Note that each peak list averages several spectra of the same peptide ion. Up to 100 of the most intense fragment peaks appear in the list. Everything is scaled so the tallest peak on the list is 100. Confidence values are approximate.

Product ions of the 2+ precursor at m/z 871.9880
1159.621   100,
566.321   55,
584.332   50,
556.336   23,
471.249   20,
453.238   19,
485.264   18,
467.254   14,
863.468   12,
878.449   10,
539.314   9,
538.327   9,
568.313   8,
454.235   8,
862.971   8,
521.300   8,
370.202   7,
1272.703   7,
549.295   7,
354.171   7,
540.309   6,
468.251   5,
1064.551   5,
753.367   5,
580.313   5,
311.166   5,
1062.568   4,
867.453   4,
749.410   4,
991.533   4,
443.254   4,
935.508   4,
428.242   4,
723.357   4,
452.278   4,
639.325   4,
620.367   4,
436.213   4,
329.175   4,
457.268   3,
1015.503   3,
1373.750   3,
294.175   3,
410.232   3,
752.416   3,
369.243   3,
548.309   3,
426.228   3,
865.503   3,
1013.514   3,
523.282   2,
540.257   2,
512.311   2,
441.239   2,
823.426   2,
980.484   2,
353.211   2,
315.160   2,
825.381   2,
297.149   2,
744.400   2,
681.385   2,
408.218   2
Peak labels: {"y2": 294.18, "y4": 521.30, "y5": 620.37, "y6": 749.41, "y7": 878.45, "y8": 991.53, "y9": 1062.57, "y10": 1159.62, "y10++": 580.31, "y11": 1272.70, "y12": 1373.75, "y13++": 744.40, "b4": 370.20, "b5": 471.25, "b6": 584.33, "b7": 681.39, "b8": 752.42, "b9": 865.50, "b5-H2O": 453.24, "b6-H2O": 566.32, "a5": 443.25, "a6": 556.34, "prec-H2O++": 862.97, "prec-NH3++": 863.47, "int. VNT-H2O": 297.15, "int. NTI-H2O": 311.17, "int. VNT": 315.16, "int. NTI": 329.18, "int. NTIP": 426.23, "int. VNTI": 428.24, "int. PAIEE": 540.26, "int. PAIEEV": 639.33, "b5-H2O isotope": 454.24}
Hits:
#1 VGVNTIPAIEEVNIFK (confident, 99%)
Formula: C80H131N19O24; Backbone bonds with an ion: 11 of 15

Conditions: Sample source (organism): Zea mays. The peptide ions were fragmented by CID.